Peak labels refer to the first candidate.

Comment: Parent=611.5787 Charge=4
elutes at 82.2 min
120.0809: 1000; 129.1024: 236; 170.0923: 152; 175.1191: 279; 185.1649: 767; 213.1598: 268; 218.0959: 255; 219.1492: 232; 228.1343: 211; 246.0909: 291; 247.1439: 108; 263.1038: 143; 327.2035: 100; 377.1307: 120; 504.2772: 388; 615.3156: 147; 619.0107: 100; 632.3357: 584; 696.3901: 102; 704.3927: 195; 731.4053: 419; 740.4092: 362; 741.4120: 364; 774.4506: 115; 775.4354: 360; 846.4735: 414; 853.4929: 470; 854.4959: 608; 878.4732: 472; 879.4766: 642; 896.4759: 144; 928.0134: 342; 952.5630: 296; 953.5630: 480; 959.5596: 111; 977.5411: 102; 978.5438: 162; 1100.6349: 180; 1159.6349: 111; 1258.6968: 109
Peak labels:
- 704.3927: y6
- 775.4354: y7
- 846.4735: y8
- 959.5596: y9
- 1159.6349: y11
- 1258.6968: y12
- 879.4766: y16²⁺
- 928.0134: y17²⁺
- 619.0107: y17³⁺
- 213.1598: b2
- 327.2035: b3
- 129.1024: y1-H2O
- 185.1649: a2
- 377.1307: internal-NMM
- 696.3901: internal-PEEKLV
First choice: VLNMMPEEKLVEALAAATEKQK
Confidence in the match: 90%
Lower-ranked matches: none in contention
Modified residues: none
Calculated monoisotopic mass: 2442.2862 Da
Error: -0.2 ppm
Order not fixed by the main ion series: V1-L2, E7-L10, E12-A13, A17-K22
Likely also present: KGFNPPVLVFVQSIER, 3+, precursor 610.68. Ions: y1 175.1191, y4 504.2772, y5 632.3357, y6 731.4053, b7 740.4092, b8 853.4929, y7 878.4732, b9 952.5630, y8 977.5411

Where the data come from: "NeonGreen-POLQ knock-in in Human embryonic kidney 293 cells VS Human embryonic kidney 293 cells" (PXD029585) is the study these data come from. The sample derives from Homo sapiens. The sample: strain: HEK-293T; material: nuclear extract; extract: mNeonGreen-Trap immunoprecipitation. Digestion of the proteins employed trypsin. Instrument used: Orbitrap Exploris 480. Fragmentation used: HCD.